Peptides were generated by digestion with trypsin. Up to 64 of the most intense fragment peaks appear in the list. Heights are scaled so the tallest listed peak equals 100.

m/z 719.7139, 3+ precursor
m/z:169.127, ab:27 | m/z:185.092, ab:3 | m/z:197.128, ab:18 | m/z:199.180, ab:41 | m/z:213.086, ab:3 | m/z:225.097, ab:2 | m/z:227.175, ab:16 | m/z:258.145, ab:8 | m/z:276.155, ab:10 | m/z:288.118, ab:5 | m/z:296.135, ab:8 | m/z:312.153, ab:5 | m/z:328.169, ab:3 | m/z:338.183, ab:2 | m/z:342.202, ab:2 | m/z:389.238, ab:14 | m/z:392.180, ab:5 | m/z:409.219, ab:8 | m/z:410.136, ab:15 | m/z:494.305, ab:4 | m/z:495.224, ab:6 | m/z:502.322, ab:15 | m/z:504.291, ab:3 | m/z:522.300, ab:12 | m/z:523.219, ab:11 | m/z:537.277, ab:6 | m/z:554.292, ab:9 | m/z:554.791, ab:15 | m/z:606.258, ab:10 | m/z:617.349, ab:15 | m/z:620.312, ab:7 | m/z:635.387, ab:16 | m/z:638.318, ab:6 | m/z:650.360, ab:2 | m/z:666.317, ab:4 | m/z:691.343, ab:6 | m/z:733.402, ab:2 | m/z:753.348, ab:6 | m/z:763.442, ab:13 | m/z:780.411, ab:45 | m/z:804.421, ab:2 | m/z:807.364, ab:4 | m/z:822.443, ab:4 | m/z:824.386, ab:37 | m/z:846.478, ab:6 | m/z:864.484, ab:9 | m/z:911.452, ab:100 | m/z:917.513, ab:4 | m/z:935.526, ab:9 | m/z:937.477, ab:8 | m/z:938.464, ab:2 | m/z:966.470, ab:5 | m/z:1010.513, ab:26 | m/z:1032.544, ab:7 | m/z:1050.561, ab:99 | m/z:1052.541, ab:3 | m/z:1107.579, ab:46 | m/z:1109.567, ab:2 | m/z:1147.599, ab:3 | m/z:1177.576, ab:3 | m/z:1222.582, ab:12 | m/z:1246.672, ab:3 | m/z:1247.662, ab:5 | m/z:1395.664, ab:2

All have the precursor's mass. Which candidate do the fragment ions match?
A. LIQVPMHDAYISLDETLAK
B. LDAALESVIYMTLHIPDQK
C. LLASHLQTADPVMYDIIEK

C fits best. The counts of b and y ions that match are 1 for A, 0 for B and 19 for C.

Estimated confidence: firm, 99%
Fragment annotation: 185.092 -> int(DP-CO) | 197.128 -> int(PV) | 199.180 -> a2 | 213.086 -> int(DP) | 225.097 -> int(SH) | 227.175 -> b2 | 258.145 -> y2-H2O | 276.155 -> y2 | 288.118 -> int(TAD) | 296.135 -> int(ASH) | 312.153 -> int(DPV) | 328.169 -> int(PVM) | 338.183 -> int(SHL) | 342.202 -> int(DII) | 389.238 -> y3 | 392.180 -> int(YDI) | 409.219 -> int(LASH) | 410.136 -> int(MYD) | 494.305 -> a5 | 502.322 -> y4 | 504.291 -> b5-H2O | 522.300 -> b5 | 523.219 -> int(MYDI) | 554.292 -> y9++ | 606.258 -> int(PVMYD) | 617.349 -> y5 | 635.387 -> b6 | 638.318 -> y11-H2O++ | 763.442 -> b7 | 780.411 -> y6 | 846.478 -> b8-H2O | 864.484 -> b8 | 911.452 -> y7 | 917.513 -> b9-H2O | 935.526 -> b9 | 1010.513 -> y8 | 1032.544 -> b10-H2O | 1050.561 -> b10 | 1107.579 -> y9 | 1147.599 -> b11 | 1222.582 -> y10 | 1246.672 -> b12